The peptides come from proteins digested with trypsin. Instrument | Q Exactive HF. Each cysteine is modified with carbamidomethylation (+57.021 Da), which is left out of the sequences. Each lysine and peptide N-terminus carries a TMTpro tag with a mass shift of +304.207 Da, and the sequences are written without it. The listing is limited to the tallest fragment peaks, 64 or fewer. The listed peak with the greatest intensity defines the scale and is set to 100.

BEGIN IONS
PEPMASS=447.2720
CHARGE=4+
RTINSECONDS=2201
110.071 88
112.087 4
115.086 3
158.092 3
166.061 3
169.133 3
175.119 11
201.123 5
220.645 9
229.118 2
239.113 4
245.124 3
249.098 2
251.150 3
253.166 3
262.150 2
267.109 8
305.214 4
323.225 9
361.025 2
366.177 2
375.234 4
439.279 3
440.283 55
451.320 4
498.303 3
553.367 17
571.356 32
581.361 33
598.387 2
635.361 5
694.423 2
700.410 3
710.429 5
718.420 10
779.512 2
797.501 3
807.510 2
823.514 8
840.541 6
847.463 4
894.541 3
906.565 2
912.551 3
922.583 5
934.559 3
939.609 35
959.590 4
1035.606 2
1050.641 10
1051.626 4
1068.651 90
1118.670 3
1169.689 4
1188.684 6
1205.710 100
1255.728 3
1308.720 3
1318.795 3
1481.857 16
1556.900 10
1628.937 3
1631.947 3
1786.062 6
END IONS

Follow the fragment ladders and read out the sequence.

The precursor's neutral mass is 1785.059 Da, given m/z 447.2720 and charge 4+.

y series | from C-terminus | start H2O + H+ (19.018):
y1 175.119: +156.101 = R
y2 262.150: +87.031 = S
y3 375.234: +113.084 = L/I
y5 571.356: +196.122 = possibly P + V (order not shown)
y7 840.541: +269.185 = possibly L/I + R (order not shown)
y8 939.609: +99.068 = V
y9 1068.651: +129.042 = E
y10 1205.710: +137.059 = H
y11 1318.795: +113.085 = L/I
Intact peptide (MH+) less the final y ion: 467.27 = Y with the terminal +304.21

The b-ion series, read from the N-terminus, with a start of 1.007 (one proton):
b2 581.361: +580.354 = possibly L/I + Y, after taking off the terminal +304.21 (order not shown)
b3 718.420: +137.059 = H
b4 847.463: +129.043 = E

What the steps support is YLHEV[269.185][196.122]LSR; they leave the rest open. I and L are not distinguished.

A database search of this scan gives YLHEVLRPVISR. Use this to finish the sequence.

269.185: LR, 269.185 by calculation
196.122: PV, 196.121 by calculation
Peptide mass: 1785.059 Da (calculated).

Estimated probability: 99%
Interpreted peaks: imm(H) 110.071; imm(R-NH3) 112.087; y1-NH3 158.092; y1 175.119; int(IS) 201.123; int(EV) 229.118; int(HE-CO) 239.113; y2-NH3 245.124; int(HE-H2O) 249.098; int(LH) 251.150; y2 262.150; int(HE) 267.109; whole tag 305.214; int(HEV) 366.177; y3 375.234; a1 440.283; int(EVLR) 498.303; a2 553.367; y5 571.356; b2 581.361; b3-H2O 700.410; y6-NH3 710.429; b3 718.420; y7-NH3 823.514; y7 840.541; b4 847.463; y8-NH3 922.583; y8 939.609; y9-H2O 1050.641; y9-NH3 1051.626; y9 1068.651; y10-NH3 1188.684; y10 1205.710; y11 1318.795; prec 1786.062